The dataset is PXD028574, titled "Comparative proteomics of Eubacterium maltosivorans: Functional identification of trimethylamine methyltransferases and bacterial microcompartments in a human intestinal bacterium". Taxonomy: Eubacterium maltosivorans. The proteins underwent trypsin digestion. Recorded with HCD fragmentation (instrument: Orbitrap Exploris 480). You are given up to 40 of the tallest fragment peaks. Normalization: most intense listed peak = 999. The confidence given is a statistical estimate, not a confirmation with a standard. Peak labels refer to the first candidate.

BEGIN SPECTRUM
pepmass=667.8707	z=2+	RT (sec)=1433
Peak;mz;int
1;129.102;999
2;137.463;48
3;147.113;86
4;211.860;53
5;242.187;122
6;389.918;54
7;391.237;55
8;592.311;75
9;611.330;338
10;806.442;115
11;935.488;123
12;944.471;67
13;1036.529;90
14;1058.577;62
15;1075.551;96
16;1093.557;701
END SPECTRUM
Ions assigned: 147.113: y_1, 391.237: y_3, 592.311: y_5, 806.442: y_7, 935.488: y_8, 1036.529: y_9, 1093.557: y_10, 611.330: y_11^2, 242.187: b_2, 129.102: y_1-H2O, 1075.551: y_10-H2O
Peptide call: LKGTETLSNLMK
P(correct): 99%
Modified residues: none
Chemical formula: C57H103N15O19S
Precursor error: -0.5 ppm
Explained intensity: 91%
Protein match: Rubrerythrin family protein (CPZ25_016520, A0A4P9CB56)
Organism: Eubacterium maltosivorans
Residues the ladder does not order: T6-L7, S8-N9, L10-M11